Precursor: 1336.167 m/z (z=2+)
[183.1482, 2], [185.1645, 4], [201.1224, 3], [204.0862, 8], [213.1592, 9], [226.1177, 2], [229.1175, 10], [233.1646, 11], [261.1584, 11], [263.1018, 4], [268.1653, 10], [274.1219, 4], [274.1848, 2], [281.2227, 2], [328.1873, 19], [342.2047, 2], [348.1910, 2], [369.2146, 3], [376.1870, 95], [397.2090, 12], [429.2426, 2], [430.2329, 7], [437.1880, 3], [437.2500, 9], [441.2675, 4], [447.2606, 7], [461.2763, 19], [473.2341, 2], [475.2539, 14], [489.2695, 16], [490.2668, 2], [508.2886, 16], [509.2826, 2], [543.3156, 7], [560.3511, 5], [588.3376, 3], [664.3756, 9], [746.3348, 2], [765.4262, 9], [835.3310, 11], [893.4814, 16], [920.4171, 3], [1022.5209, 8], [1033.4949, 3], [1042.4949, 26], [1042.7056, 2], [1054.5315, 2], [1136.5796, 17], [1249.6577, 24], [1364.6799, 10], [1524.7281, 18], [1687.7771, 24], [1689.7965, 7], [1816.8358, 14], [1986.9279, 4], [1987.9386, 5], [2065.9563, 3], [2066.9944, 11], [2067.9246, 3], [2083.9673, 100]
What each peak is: 185.1645 -> internal LV-CO, 201.1224 -> internal DL-CO, 213.1592 -> internal LV, 229.1175 -> internal DL, 233.1646 -> a2, 261.1584 -> b2, 263.1018 -> internal FD, 268.1653 -> internal PGL, 274.1848 -> y2, 328.1873 -> internal DLV, 348.1910 -> a3, 376.1870 -> b3, 397.2090 -> internal PGLE, 437.2500 -> y3, 461.2763 -> a4, 475.2539 -> internal FDLV, 489.2695 -> b4, 508.2886 -> y4, 588.3376 -> b5, 664.3756 -> y6, 765.4262 -> y7, 893.4814 -> y8, 1022.5209 -> y9, 1033.4949 -> y18-H2O^2+, 1042.4949 -> y18^2+, 1136.5796 -> y10, 1249.6577 -> y11, 1364.6799 -> y12, 1524.7281 -> y13, 1687.7771 -> y14, 1816.8358 -> y15, 1986.9279 -> y17, 1987.9386 -> y17 isotope, 2065.9563 -> y18-H2O, 2083.9673 -> y18
Call: LFDLVPGLEYC(cam)DLNEQTGVAYVR
Probability correct: 0.90
Modified residues: carbamidomethylation on C11; Elemental formula: C120H183N29O38S; Monoisotopic mass: 2670.3000 Da; Share of listed intensity explained: 84%; Protein match: RRM domain-containing protein (DPMN_064743, A0A9D4CCS4); Neutral mass: 2670.319 Da

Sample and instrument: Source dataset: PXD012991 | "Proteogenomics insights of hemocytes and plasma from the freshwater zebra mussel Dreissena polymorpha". This one is from Dreissena polymorpha. Protein cleavage by trypsin. MS used: Q Exactive.